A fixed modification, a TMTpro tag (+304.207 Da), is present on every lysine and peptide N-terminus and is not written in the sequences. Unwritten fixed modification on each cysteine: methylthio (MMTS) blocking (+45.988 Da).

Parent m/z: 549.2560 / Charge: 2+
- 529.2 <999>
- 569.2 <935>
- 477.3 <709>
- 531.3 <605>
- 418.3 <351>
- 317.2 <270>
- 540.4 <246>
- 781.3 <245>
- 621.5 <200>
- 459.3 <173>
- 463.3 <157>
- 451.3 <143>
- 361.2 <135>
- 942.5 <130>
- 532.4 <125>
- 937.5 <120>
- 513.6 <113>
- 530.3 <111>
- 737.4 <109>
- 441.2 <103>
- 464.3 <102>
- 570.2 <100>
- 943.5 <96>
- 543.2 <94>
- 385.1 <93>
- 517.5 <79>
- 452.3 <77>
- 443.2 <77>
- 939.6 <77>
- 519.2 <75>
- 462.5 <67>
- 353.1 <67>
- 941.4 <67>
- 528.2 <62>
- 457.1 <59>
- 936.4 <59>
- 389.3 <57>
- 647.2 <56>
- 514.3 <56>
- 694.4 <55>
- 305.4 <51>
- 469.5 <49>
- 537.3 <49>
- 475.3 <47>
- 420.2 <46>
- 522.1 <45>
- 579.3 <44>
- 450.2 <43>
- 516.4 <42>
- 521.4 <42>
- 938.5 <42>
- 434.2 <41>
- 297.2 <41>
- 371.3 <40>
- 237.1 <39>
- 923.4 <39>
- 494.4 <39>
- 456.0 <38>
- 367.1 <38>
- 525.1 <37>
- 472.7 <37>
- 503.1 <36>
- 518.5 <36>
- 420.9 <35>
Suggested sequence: CDPDAAR (favoured, 65%); else none of these (outside chance, 35%)
Measured neutral mass: 1096.497 Da
Peak annotations:
317.2 y3
529.2 y5
569.2 b2
781.3 b4
923.4 b6
540.4 precursor-H2O++
530.3 y5 13C
570.2 b2 13C

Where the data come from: Biological source: Homo sapiens. Recorded for this sample: strain: neuroblastoma cell line expressing inducible ALK-BirA*; material: cells; extract: streptavidin pull-down of biotinylated proteins. The protease here was trypsin. Instrument: Orbitrap Fusion Lumos, CID. Fragment tolerance: 0.5 m/z.